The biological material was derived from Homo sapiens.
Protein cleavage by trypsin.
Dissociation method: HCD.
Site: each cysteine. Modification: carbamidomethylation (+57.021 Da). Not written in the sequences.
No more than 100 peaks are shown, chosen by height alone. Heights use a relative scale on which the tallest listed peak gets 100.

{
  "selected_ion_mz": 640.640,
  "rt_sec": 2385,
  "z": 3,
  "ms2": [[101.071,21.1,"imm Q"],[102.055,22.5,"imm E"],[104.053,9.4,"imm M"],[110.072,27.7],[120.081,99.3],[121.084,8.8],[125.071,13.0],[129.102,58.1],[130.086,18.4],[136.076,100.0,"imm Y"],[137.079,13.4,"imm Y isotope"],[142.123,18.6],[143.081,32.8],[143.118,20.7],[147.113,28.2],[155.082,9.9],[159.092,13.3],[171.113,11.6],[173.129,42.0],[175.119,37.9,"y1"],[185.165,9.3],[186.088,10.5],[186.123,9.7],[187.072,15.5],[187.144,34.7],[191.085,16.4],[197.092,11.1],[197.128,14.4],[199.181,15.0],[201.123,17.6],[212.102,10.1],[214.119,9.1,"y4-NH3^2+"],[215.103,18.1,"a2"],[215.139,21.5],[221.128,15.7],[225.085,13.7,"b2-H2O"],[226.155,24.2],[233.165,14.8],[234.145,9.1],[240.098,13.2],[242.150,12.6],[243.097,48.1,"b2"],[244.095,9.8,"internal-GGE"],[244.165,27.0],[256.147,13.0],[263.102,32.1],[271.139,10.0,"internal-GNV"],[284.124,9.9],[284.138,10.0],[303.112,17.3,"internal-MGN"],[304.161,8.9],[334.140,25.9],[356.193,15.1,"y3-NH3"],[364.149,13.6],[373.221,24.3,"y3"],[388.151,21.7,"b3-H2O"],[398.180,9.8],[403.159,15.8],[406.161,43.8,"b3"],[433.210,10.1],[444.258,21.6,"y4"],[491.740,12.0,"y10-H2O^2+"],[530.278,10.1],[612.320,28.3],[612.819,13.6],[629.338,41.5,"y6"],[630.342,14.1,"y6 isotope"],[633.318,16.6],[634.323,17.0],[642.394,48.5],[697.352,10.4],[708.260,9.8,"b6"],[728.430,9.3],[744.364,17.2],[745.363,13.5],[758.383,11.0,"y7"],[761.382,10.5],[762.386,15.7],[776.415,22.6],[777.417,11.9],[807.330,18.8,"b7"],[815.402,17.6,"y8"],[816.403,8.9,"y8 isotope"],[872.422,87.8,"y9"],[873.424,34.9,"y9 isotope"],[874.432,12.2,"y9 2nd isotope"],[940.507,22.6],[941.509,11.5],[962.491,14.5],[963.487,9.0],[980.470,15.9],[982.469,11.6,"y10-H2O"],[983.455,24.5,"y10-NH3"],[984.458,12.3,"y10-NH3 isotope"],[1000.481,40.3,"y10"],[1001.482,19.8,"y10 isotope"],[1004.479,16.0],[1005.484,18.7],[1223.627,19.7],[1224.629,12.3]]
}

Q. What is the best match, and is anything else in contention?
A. [+42.0106]-EAYMGNVLQGGEGQAPTR
Chance of being right: 0.90